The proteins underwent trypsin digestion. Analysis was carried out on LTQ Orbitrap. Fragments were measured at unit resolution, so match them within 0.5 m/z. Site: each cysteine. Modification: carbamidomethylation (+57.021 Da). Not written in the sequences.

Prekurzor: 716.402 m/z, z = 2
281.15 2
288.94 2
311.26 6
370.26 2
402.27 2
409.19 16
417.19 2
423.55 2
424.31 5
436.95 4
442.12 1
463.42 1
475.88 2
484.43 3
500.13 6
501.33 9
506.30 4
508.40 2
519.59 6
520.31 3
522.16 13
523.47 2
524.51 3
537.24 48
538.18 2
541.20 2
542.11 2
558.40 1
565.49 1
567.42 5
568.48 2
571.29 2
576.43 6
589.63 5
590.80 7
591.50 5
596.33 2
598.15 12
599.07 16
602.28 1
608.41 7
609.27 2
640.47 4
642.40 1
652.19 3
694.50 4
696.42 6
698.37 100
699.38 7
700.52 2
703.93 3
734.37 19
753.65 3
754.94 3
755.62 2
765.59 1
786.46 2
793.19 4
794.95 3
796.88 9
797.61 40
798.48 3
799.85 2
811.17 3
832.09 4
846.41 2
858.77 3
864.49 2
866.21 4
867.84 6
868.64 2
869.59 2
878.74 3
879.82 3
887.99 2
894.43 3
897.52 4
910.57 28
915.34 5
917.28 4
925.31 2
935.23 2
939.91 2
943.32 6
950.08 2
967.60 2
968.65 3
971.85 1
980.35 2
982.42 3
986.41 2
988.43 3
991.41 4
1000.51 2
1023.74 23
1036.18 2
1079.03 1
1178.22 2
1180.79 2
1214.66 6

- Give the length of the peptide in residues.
  The peptide has 13 residues.

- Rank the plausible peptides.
  S(ph)LQLLVPLAAQAK
Match probability: 0.99
Close rivals: nothing close

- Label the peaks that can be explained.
  b3-H3PO4: 311.26
b3: 409.19
y4: 417.19
b4-H3PO4: 424.31
b4: 522.16
b5-H3PO4: 537.24
b5-H3PO4+i: 538.18
y7: 698.37
y7+i: 699.38
b6: 734.37
y8: 797.61
y8+i: 798.48
y9: 910.57
y10: 1023.74
b11: 1214.66

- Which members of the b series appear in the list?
  b3, b4, b6 and b11.

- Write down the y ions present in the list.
  y4, y7, y8, y9 and y10.

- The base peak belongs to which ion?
  Peak at m/z 698.37, assigned y7: the last 7 residues (PLAAQAK), charge 1+.